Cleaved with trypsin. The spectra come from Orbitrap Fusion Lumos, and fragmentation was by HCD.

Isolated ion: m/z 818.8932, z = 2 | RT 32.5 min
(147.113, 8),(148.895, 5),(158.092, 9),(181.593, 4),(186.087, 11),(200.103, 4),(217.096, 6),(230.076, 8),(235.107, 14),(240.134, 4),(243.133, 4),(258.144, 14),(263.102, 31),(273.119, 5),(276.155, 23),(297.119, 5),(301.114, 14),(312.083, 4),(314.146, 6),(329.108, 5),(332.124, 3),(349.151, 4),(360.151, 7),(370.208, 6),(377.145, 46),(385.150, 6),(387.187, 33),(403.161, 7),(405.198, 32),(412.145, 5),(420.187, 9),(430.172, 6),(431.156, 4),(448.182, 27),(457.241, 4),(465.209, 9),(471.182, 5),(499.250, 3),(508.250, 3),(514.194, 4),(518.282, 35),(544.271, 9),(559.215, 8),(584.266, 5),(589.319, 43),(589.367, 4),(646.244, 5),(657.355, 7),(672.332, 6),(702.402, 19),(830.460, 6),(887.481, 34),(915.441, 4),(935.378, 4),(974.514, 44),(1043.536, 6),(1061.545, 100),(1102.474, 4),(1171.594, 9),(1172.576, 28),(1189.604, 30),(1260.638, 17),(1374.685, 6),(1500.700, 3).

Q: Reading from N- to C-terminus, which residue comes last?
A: That is lysine (K).

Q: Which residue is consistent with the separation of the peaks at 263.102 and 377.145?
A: Delta = 114.043; match: asparagine (N) (residue mass 114.043).

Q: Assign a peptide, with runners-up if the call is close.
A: FDNAQSSGQIAIEEK (prob. 0.99)

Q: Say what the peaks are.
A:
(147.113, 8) y1,(148.895, 5) unknown,(158.092, 9) int. NA-CO,(181.593, 4) unknown,(186.087, 11) int. NA,(200.103, 4) int. AQ,(217.096, 6) unknown,(230.076, 8) int. DN,(235.107, 14) a2,(240.134, 4) unknown,(243.133, 4) int. IE,(258.144, 14) y2-H2O,(263.102, 31) b2,(273.119, 5) int. SGQ,(276.155, 23) y2,(297.119, 5) unknown,(301.114, 14) int. DNA,(312.083, 4) unknown,(314.146, 6) int. NAQ,(329.108, 5) unknown,(332.124, 3) unknown,(349.151, 4) a3,(360.151, 7) int. QSSG,(370.208, 6) int. GQIA,(377.145, 46) b3,(385.150, 6) unknown,(387.187, 33) y3-H2O,(403.161, 7) unknown,(405.198, 32) y3,(412.145, 5) unknown,(420.187, 9) a4,(430.172, 6) b4-H2O,(431.156, 4) b4-NH3,(448.182, 27) b4,(457.241, 4) unknown,(465.209, 9) unknown,(471.182, 5) unknown,(499.250, 3) unknown,(508.250, 3) unknown,(514.194, 4) unknown,(518.282, 35) y4,(544.271, 9) unknown,(559.215, 8) b5-NH3,(584.266, 5) unknown,(589.319, 43) y5,(589.367, 4) unknown,(646.244, 5) b6-NH3,(657.355, 7) unknown,(672.332, 6) unknown,(702.402, 19) y6,(830.460, 6) y7,(887.481, 34) y8,(915.441, 4) unknown,(935.378, 4) b9,(974.514, 44) y9,(1043.536, 6) y10-H2O,(1061.545, 100) y10,(1102.474, 4) b11-NH3,(1171.594, 9) y11-H2O,(1172.576, 28) y11-NH3,(1189.604, 30) y11,(1260.638, 17) y12,(1374.685, 6) y13,(1500.700, 3) unknown.